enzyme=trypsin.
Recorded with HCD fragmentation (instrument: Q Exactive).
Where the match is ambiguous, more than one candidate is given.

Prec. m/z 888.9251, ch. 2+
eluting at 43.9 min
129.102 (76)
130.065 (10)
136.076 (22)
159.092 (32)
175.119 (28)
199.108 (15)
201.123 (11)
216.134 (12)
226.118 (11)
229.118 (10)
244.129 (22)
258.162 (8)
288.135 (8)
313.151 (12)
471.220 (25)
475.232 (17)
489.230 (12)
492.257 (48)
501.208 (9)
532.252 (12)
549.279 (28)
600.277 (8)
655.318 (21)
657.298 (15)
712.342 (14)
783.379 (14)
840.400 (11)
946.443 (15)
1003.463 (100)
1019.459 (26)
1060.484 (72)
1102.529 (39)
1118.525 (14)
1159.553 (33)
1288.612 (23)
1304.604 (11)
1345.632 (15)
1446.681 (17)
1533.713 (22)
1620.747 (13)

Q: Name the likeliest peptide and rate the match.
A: [+57.0215]-VSSGTWVGYQYPGYR - high

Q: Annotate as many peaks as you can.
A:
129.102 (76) [a1]
130.065 (10) [?]
136.076 (22) [Imm-Y]
159.092 (32) [Imm-W]
175.119 (28) [y1]
199.108 (15) [?]
201.123 (11) [?]
216.134 (12) [a2]
226.118 (11) [b2-H2O]
229.118 (10) [?]
244.129 (22) [b2]
258.162 (8) [?]
288.135 (8) [int TW]
313.151 (12) [b3-H2O]
471.220 (25) [b5-H2O]
475.232 (17) [y4-NH3]
489.230 (12) [b5]
492.257 (48) [y4]
501.208 (9) [?]
532.252 (12) [?]
549.279 (28) [?]
600.277 (8) [?]
655.318 (21) [y5]
657.298 (15) [b6-H2O]
712.342 (14) [?]
783.379 (14) [y6]
840.400 (11) [?]
946.443 (15) [y7]
1003.463 (100) [y8]
1019.459 (26) [?]
1060.484 (72) [?]
1102.529 (39) [y9]
1118.525 (14) [?]
1159.553 (33) [?]
1288.612 (23) [y10]
1304.604 (11) [?]
1345.632 (15) [?]
1446.681 (17) [y12]
1533.713 (22) [y13]
1620.747 (13) [y14]

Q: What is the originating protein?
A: Beta-crystallin B1 (CRYBB1, P53674), residues 188 to 202.

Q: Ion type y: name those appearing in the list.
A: y1, y4, y5, y6, y7, y8, y9, y10, y12, y13 and y14.

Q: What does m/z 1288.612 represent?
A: Peak at m/z 1288.612, assigned y10: the last 10 residues (WVGYQYPGYR), charge 1+.

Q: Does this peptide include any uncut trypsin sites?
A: None.